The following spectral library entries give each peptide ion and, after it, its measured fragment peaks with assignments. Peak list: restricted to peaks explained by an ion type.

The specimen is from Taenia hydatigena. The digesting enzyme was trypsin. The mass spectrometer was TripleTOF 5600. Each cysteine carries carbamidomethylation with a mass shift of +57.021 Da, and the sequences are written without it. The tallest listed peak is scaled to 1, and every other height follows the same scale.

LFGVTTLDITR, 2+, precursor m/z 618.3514
-----
mz[120.082] = 0.149 [Imm-F]
mz[175.121] = 0.042 [y1]
mz[205.097] = 0.030 [int(FG)]
mz[215.141] = 0.025 [int(TL)]
mz[233.165] = 0.370 [a2]
mz[259.139] = 0.034 [y2-NH3]
mz[261.160] = 0.210 [b2]
mz[276.169] = 0.034 [y2]
mz[304.167] = 0.027 [int(FGV)]
mz[318.180] = 0.205 [b3]
mz[330.164] = 0.036 [int(TLD)]
mz[389.254] = 0.239 [y3]
mz[417.250] = 0.066 [b4]
mz[504.277] = 0.073 [y4]
mz[609.341] = 0.026 [prec-H2O^2]
mz[718.416] = 0.140 [y6]
mz[802.418] = 0.020 [y7-NH3]
mz[819.456] = 0.883 [y7]
mz[957.529] = 0.063 [y9-H2O]
mz[975.542] = 1.000 [y9]
mz[1122.616] = 0.022 [y10]
mz[1235.702] = 0.142 [prec]
-----
Confidence in the match: very strong

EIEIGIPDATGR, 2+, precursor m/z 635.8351
-----
mz[213.087] = 0.084 [int(PD)]
mz[215.139] = 0.154 [a2]
mz[225.123] = 0.113 [b2-H2O]
mz[243.132] = 0.155 [b2]
mz[354.167] = 0.160 [b3-H2O]
mz[372.172] = 0.182 [b3]
mz[404.225] = 0.180 [y4]
mz[524.264] = 0.072 [b5-H2O]
mz[542.289] = 0.088 [b5]
mz[599.267] = 0.072 [y6-NH3]
mz[616.302] = 1.000 [y6]
mz[712.352] = 0.093 [y7-NH3]
mz[729.391] = 0.105 [y7]
mz[786.411] = 0.533 [y8]
mz[899.485] = 0.212 [y9]
mz[1028.545] = 0.177 [y10]
-----
Confidence in the match: very strong

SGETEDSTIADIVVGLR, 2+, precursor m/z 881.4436
-----
mz[175.122] = 0.428 [y1]
mz[274.109] = 0.321 [b3]
mz[328.191] = 0.285 [int(DIV)]
mz[345.228] = 0.535 [y3]
mz[357.139] = 0.285 [b4-H2O]
mz[427.267] = 0.295 [y4-NH3]
mz[444.298] = 0.357 [y4]
mz[543.360] = 0.661 [y5]
mz[601.223] = 0.331 [b6-H2O]
mz[656.449] = 0.910 [y6]
mz[771.465] = 0.580 [y7]
mz[842.513] = 0.926 [y8]
mz[955.580] = 0.688 [y9]
mz[1056.628] = 1.000 [y10]
mz[1143.682] = 0.821 [y11]
mz[1258.686] = 0.927 [y12]
mz[1387.751] = 0.911 [y13]
mz[1761.891] = 0.821 [prec]
-----
Confidence in the match: very strong